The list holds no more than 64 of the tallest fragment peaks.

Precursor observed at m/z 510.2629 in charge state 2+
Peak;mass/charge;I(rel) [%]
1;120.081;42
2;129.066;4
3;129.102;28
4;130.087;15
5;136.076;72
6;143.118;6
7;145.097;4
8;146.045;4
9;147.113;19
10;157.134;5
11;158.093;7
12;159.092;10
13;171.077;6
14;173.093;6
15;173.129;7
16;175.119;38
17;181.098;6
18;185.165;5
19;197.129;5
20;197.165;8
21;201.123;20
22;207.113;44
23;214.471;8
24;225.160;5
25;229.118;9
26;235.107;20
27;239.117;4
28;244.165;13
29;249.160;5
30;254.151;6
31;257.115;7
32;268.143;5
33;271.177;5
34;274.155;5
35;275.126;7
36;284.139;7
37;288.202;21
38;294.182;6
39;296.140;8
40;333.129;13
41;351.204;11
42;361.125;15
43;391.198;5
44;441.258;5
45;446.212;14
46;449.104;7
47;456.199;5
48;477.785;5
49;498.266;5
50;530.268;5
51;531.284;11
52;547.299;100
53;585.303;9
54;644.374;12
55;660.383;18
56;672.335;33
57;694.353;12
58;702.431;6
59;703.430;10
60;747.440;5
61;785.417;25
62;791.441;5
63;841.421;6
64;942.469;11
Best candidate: AYISSFGFK (prob. 99%)
Modified residues: none
Molecular formula: C50H70N10O13
Calculated monoisotopic mass: 1018.5124 Da
Explained intensity: 38%
Precursor neutral mass: 1018.511 Da
Residues whose order the peaks leave open: A1-Y2
Ions assigned:
* 136.076 = Y immonium
* 207.113 = a2
* 120.081 = F immonium
* 672.335 = y6
* 129.102 = y1-H2O
* 785.417 = y7
* 235.107 = b2
* 147.113 = y1
* 130.087 = y1-NH3
* 351.204 = y3
* 585.303 = y5
* 294.182 = y2
* 498.266 = y4

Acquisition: Protease: trypsin. The instrument was Q Exactive HF, and the fragmentation method was HCD.